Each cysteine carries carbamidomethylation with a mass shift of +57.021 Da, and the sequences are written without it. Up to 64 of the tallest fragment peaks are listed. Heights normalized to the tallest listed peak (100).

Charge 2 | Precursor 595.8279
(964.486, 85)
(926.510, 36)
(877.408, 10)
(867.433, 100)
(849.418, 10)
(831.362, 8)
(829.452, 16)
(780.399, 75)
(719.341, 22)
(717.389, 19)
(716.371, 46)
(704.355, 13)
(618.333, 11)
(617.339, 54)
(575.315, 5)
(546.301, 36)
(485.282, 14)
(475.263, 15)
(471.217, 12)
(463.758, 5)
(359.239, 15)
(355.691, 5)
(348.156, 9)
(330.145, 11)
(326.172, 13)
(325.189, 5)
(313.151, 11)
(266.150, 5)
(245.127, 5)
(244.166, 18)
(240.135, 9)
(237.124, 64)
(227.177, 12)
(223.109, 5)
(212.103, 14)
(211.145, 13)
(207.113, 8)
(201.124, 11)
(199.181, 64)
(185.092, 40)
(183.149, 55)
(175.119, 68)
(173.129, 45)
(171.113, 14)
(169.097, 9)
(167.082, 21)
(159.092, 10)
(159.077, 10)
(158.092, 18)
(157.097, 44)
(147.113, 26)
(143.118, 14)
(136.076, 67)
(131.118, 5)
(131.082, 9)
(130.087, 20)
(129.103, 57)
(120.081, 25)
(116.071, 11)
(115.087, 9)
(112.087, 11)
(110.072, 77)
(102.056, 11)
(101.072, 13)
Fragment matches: immonium R-NH3 112.087; immonium Y 136.076; y1-NH3 158.092; y1 175.119; a2 199.181; b2 227.177; y2-NH3 245.127; PSY-H2O internal 330.145; PSY internal 348.156; y4 475.263; y5 546.301; y6 617.339; y7 780.399; y8-H2O 849.418; y8 867.433; y9 964.486
Best match: IIPSYAANVSR
Confidence: 0.99
Chemical formula: C53H87N15O16 | Calculated mass: 1189.6455 Da | Share of listed intensity explained: 41% | Cleavages seen: 7 of 10 | Source protein: 1-phosphatidylinositol 4-kinase (stt4, Q7SCR6) | Location: 417-427 | Species: Neurospora crassa | Measured neutral mass: 1189.641 Da

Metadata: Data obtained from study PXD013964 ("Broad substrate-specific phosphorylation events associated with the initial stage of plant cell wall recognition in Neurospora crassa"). The sample is from Neurospora crassa. The sample: strain: FGSC 2489; genotype: wild type; medium: Vogel's salts, pre-grown on 2% sucrose; treatment: D-galacturonic acid + L-rhamnose; dose: 1 mM each; time: 2 minute. Digestion protease: trypsin. Note that the instrument was Q Exactive.